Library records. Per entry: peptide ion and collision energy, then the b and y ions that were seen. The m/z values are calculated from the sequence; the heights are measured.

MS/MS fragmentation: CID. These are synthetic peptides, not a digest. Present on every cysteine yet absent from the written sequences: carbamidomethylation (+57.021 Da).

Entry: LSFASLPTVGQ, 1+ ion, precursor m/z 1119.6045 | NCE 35
501.2667 <1000> "y5+"
614.3508 <50> "y6+"
619.3450 <120> "b6+"
701.3828 <60> "y7+"
716.3978 <50> "b7+"
772.4199 <30> "y8+"
817.4454 <20> "b8+"
916.5139 <360> "b9+"
919.4883 <110> "y9+"
973.5353 <160> "b10+"
1006.5204 <20> "y10+"

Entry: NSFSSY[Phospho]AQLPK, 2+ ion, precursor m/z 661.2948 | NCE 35
202.0822 <40> "b2+"
244.1656 <270> "y2+"
349.1506 <300> "b3+"
357.2496 <80> "y3+"
400.1911 <10> "y6++"
436.1827 <100> "b4+"
485.3082 <40> "y4+"
487.2231 <90> "y8++"
523.2147 <20> "b5+"
556.3453 <150> "y5+"
560.7574 <510> "y9++"
604.2734 <90> "y10++"
766.2444 <40> "b6+"
799.3750 <200> "y6+"
837.2815 <30> "b7+"
886.4070 <350> "y7+"
965.3400 <90> "b8+"
973.4390 <1000> "y8+"
1078.4241 <380> "b9+"
1120.5074 <260> "y9+"
1175.4769 <10> "b10+"

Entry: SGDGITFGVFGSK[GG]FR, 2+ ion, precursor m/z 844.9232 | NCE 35
260.0877 <10> "b3+"
317.1092 <40> "b4+"
322.1874 <70> "y2+"
430.1932 <100> "b5+"
477.7614 <20> "y7++"
506.2722 <10> "y8++"
531.2409 <70> "b6+"
564.3253 <140> "y3+"
579.8063 <20> "y9++"
630.3302 <50> "y10++"
651.3573 <200> "y4+"
678.3093 <90> "b7+"
686.8723 <20> "y11++"
708.3787 <670> "y5+"
715.3830 <110> "y12++"
735.3308 <40> "b8+"
772.8964 <50> "y13++"
801.4072 <20> "y14++"
834.3992 <70> "b9+"
855.4471 <1000> "y6+"
954.5156 <200> "y7+"
981.4677 <120> "b10+"
1011.5370 <870> "y8+"
1038.4891 <40> "b11+"
1125.5211 <30> "b12+"
1158.6055 <430> "y9+"
1259.6531 <630> "y10+"
1367.6591 <40> "b13+"
1514.7274 <40> "b14+"

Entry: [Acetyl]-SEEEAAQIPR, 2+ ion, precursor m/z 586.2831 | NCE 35
175.1190 <80> "y1+"
259.0925 <60> "b2+"
272.1717 <850> "y2+"
385.2558 <520> "y3+"
388.1351 <130> "b3+"
392.7192 <10> "y7++"
457.2405 <60> "y8++"
513.3143 <260> "y4+"
517.1777 <260> "b4+"
521.7618 <90> "y9++"
655.3886 <200> "y6+"
659.2519 <520> "b6+"
784.4312 <110> "y7+"
787.3104 <150> "b7+"
900.3945 <1000> "b8+"
913.4738 <20> "y8+"
997.4473 <60> "b9+"
1042.5164 <10> "y9+"

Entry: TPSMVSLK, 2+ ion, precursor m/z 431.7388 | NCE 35
147.1128 <30> "y1+"
199.1077 <230> "b2+"
260.1969 <10> "y2+"
286.1397 <20> "b3+"
332.6885 <30> "y6++"
347.2289 <70> "y3+"
381.2149 <1000> "y7++"
417.1802 <30> "b4+"
446.2973 <110> "y4+"
516.2487 <30> "b5+"
577.3378 <70> "y5+"
603.2807 <20> "b6+"
664.3698 <610> "y6+"
761.4226 <70> "y7+"

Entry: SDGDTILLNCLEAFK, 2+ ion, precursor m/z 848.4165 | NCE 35
294.1812 <70> "y2+"
365.2183 <130> "y3+"
375.1147 <70> "b4+"
441.2129 <30> "y7++"
476.1623 <100> "b5+"
494.2609 <150> "y4+"
554.2970 <40> "y9++"
589.2464 <240> "b6+"
607.3450 <90> "y5+"
610.8390 <20> "y10++"
661.3629 <10> "y11++"
702.3304 <260> "b7+"
718.8763 <40> "y12++"
747.3871 <50> "y13++"
767.3756 <190> "y6+"
804.9005 <90> "y14++"
815.4146 <400> "b8+"
881.4186 <920> "y7+"
929.4575 <80> "b9+"
994.5026 <880> "y8+"
1089.4882 <40> "b10+"
1107.5867 <1000> "y9+"
1202.5721 <80> "b11+"
1220.6708 <180> "y10+"
1321.7184 <80> "y11+"
1331.6147 <120> "b12+"
1402.6519 <80> "b13+"
1436.7454 <30> "y12+"
1549.7203 <210> "b14+"

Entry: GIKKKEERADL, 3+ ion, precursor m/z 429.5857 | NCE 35
171.1128 <38> "b2+"
278.2025 <207> "b5++"
299.2078 <19> "b3+"
342.7238 <75> "b6++"
407.2451 <75> "b7++"
474.2671 <38> "y4+"
485.2956 <38> "b8++"
494.7747 <264> "y8++"
520.8142 <38> "b9++"
558.8222 <1000> "y9++"
578.3276 <358> "b10++"
603.3097 <94> "y5+"
732.3522 <132> "y6+"
860.4472 <38> "y7+"

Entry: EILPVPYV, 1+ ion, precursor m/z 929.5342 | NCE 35
281.1496 <20> "y2+"
356.2180 <50> "b3+"
378.2024 <520> "y3+"
453.2708 <80> "b4+"
477.2708 <10> "y4+"
552.3392 <420> "b5+"
574.3235 <1000> "y5+"
649.3920 <20> "b6+"
687.4076 <120> "y6+"
812.4553 <840> "b7+"

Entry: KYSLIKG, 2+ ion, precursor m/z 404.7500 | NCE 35
204.1343 <250> "y2+"
246.6445 <100> "b4++"
292.1656 <90> "b2+"
317.2183 <70> "y3+"
367.2340 <30> "b6++"
379.1976 <50> "b3+"
430.3024 <30> "y4+"
492.2816 <60> "b4+"
517.3344 <440> "y5+"
605.3657 <760> "b5+"
680.3978 <1000> "y6+"
733.4607 <20> "b6+"

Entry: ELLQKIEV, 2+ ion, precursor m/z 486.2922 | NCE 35
243.1339 <580> "b2+"
244.6576 <40> "y4++"
247.1288 <600> "y2+"
306.6894 <60> "b5++"
308.6869 <40> "y5++"
356.2180 <260> "b3+"
360.2129 <220> "y3+"
365.2289 <740> "y6++"
421.7709 <40> "y7++"
427.7527 <840> "b7++"
488.3079 <40> "y4+"
612.3715 <120> "b5+"
616.3665 <1000> "y5+"
725.4556 <520> "b6+"
729.4505 <740> "y6+"
854.4982 <660> "b7+"

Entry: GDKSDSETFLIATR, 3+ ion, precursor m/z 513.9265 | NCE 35
173.0557 <111> "b2+"
174.1055 <44> "y3++"
175.1190 <44> "y1+"
230.6475 <67> "y4++"
276.1666 <244> "y2+"
287.1896 <111> "y5++"
301.1506 <44> "b3+"
347.2037 <645> "y3+"
360.7238 <111> "y6++"
388.1827 <22> "b4+"
410.6696 <44> "b8++"
411.2476 <111> "y7++"
460.2878 <822> "y4+"
475.7689 <378> "y8++"
484.2038 <378> "b9++"
503.2096 <67> "b5+"
540.7458 <1000> "b10++"
573.3719 <333> "y5+"
576.7984 <44> "y10++"
590.2416 <22> "b6+"
597.2878 <800> "b11++"
620.3144 <111> "y11++"
632.8064 <289> "b12++"
683.3303 <178> "b13++"
684.3619 <67> "y12++"
719.2842 <89> "b7+"
720.4403 <89> "y6+"
820.3319 <67> "b8+"
821.4880 <44> "y7+"
967.4003 <111> "b9+"
1080.4844 <67> "b10+"

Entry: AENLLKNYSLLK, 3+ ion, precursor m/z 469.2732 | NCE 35
147.1128 <50> "y1+"
187.1441 <30> "y3++"
201.0870 <150> "b2+"
260.1969 <80> "y2+"
312.1918 <50> "y5++"
315.1299 <80> "b3+"
335.2001 <10> "b6++"
369.2133 <50> "y6++"
373.2809 <90> "y3+"
392.2216 <150> "b7++"
428.2140 <190> "b4+"
433.2607 <1000> "y7++"
460.3130 <630> "y4+"
489.8028 <380> "y8++"
517.2693 <40> "b9++"
541.2980 <260> "b5+"
546.3448 <130> "y9++"
573.8113 <70> "b10++"
603.3663 <860> "y10++"
623.3763 <610> "y5+"
630.3533 <90> "b11++"
667.8876 <120> "y11++"
669.3930 <20> "b6+"
737.4192 <10> "y6+"
783.4359 <30> "b7+"
865.5142 <30> "y7+"
946.4993 <10> "b8+"
978.5983 <10> "y8+"

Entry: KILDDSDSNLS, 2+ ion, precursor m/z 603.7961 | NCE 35
219.1339 <20> "y2+"
242.1863 <10> "b2+"
355.2704 <40> "b3+"
470.2973 <50> "b4+"
494.7327 <90> "b9++"
535.2358 <30> "y5+"
551.2748 <1000> "b10++"
585.3243 <240> "b5+"
672.3563 <10> "b6+"
787.3832 <20> "b7+"
852.3218 <30> "y8+"
874.4153 <20> "b8+"
965.4058 <20> "y9+"
988.4582 <230> "b9+"
1101.5422 <20> "b10+"